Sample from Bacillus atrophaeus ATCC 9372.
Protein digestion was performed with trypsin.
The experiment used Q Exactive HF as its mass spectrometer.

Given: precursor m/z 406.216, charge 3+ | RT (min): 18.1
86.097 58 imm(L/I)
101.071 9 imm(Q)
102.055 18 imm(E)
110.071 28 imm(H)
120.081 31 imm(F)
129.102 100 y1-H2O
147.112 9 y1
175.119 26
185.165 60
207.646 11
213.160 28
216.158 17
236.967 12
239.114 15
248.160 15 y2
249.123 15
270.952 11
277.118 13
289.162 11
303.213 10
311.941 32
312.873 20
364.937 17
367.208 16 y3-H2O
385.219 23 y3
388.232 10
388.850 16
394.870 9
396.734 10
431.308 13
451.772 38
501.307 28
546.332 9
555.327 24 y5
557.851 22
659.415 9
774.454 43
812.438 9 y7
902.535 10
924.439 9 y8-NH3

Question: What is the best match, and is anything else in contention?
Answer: KFEEQGIHTK - 99%